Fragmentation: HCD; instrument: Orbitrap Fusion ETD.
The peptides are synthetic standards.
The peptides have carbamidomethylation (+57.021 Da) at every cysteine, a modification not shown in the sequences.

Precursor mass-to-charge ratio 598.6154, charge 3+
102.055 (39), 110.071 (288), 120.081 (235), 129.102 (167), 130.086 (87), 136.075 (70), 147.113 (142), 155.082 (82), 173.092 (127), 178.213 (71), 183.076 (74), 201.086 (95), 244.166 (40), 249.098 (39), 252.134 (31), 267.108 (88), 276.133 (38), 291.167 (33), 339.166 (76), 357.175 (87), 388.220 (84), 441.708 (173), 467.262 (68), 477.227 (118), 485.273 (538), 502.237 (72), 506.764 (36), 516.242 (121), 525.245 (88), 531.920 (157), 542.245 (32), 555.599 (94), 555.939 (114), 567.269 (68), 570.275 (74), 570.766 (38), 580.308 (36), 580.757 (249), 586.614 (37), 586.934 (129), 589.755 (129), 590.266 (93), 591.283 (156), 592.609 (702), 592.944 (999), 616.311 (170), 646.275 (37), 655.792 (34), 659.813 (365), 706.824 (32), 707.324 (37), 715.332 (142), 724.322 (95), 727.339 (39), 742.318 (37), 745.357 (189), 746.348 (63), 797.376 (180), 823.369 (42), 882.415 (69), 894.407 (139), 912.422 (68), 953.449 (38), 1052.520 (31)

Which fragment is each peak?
{"y1+": 147.113, "y3+": 291.167, "y4+": 388.220, "y5+": 485.273, "y6+": 616.311, "y7+": 745.357, "y8+": 882.415, "y8++": 441.708, "y9+": 953.449, "y9++": 477.227, "y10+": 1052.520, "y11++": 591.283, "y12++": 659.813, "y14++": 797.376, "y14+++": 531.920, "y15+++": 555.599, "b2+": 201.086, "b6+": 742.318, "b8+": 912.422, "b9++": 525.245, "b10++": 589.755, "y1-H2O+": 129.102, "y1-NH3+": 130.086, "y5-H2O+": 467.262, "y7-H2O+": 727.339, "y13-NH3++": 715.332, "b2-H2O+": 183.076, "b7-H2O+": 823.369, "b8-H2O+": 894.407, "b9-H2O++": 516.242, "b10-H2O++": 580.757, "b11-H2O++": 646.275, "a1+": 102.055, "a2+": 173.092, "prec-H2O+++": 592.609, "prec-NH3+++": 592.944, "int PG": 155.082, "int HE-H2O": 249.098, "int PPG": 252.134, "int HE": 267.108, "int FQ": 276.133, "int PPGS": 339.166, "H immonium": 110.071, "F immonium": 120.081, "y15+++ isotope": 555.939, "b10++ isotope": 590.266, "y7+ isotope": 746.348}

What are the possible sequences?
  EAFQHEVAHEMPPGSK (near certain, 99%)